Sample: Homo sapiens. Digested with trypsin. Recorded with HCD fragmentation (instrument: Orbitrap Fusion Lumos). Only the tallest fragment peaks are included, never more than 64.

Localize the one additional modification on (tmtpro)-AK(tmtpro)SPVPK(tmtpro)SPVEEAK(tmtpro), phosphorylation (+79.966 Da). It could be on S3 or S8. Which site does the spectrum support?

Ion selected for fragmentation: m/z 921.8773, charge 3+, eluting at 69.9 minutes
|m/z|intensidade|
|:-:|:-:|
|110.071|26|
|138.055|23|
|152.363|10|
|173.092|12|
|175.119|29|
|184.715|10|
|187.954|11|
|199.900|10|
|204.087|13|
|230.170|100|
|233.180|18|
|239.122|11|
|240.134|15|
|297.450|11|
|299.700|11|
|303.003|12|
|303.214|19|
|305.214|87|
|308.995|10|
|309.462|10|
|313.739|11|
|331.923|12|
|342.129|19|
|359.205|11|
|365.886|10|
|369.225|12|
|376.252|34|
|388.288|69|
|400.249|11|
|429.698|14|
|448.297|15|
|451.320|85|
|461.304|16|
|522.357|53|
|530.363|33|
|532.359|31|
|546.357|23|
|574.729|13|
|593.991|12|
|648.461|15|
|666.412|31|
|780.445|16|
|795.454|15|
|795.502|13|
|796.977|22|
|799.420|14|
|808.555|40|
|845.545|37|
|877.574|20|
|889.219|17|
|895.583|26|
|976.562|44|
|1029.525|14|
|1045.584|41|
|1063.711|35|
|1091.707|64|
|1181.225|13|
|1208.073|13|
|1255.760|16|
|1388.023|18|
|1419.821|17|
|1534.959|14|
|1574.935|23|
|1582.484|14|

The modification must be on S8, not on S3, to fit b5++ at 546.357, b3 at 895.583 and b5 at 1091.707. The site is S8, that is, (tmtpro)-AK(tmtpro)SPVPK(tmtpro)S(ph)PVEEAK(tmtpro).

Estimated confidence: 99%
Peak identities:
305.214: tag ion
451.320: y1
1091.707: b5
522.357: y2
976.562: y6
1045.584: y7-H3PO4
808.555: b2
845.545: b8-H3PO4++
1063.711: a5
376.252: b1
895.583: b3
546.357: b5++
1574.935: y9-H3PO4
877.574: b3-H2O
889.219: prec-H3PO4+++
780.445: y4
448.297: b3++